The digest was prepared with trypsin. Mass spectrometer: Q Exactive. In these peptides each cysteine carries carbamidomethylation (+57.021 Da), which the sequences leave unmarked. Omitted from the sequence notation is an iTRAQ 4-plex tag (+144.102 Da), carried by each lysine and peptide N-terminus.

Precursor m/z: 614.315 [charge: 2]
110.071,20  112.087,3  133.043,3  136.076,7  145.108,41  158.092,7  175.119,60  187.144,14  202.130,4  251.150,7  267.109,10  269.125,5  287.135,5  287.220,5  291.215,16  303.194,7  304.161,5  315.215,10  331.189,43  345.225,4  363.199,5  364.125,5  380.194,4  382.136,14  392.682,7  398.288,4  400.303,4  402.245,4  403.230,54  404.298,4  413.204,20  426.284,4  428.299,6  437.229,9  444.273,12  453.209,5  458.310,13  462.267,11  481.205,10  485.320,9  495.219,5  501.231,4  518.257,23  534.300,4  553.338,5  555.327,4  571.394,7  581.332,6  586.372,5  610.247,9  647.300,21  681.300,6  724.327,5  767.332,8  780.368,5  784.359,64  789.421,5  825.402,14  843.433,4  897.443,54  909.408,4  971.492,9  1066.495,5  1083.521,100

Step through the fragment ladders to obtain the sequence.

Given a precursor m/z of 614.315 and a charge of 2+, the neutral mass equals 1226.615 Da.

The y ions, taken from the C-terminus, build up from water plus a proton (19.018):
y1 175.119: +156.101 = R
y2 304.161: +129.042 = E
y3 403.230: +99.069 = V
y4 518.257: +115.027 = D
y5 647.300: +129.043 = E
y6 784.359: +137.059 = H
y7 897.443: +113.084 = L/I
Spacing between the final y ion and MH+: 330.18 = W with the terminal +144.10

b ladder, read from the N-terminal end, beginning with a proton (1.007):
b1 331.189: +330.182 = W with the terminal +144.10
b2 444.273: +113.084 = L/I
b3 581.332: +137.059 = H
b5 825.402: +244.070 = a gap consistent with D + E, or M(+15.99) + P
Subtracting water and the last b ion from MH+: 384.21 = residues left unassigned

The match is the peptide WIHEDVER. Its calculated mass is 1226.617 Da. The ladders do not distinguish L from I.

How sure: firm, 99%
Labelled peaks: 784.359 y6, 175.119 y1, 403.230 y3, 897.443 y7, 331.189 b1, 145.108 whole tag, 518.257 y4, 647.300 y5, 413.204 b5^2, 110.071 immonium H, 825.402 b5, 382.136 int(HED), 444.273 b2, 267.109 int(HE), 481.205 int(HEDV), 767.332 y6-NH3, 303.194 a1, 251.150 int(IH), 158.092 y1-NH3, 392.682 y6^2, 581.332 b3, 304.161 y2, 553.338 a3, 287.135 y2-NH3, 495.219 int(IHED), 364.125 int(HED-H2O), 380.194 int(IHE), 501.231 y4-NH3, 112.087 immonium R-NH3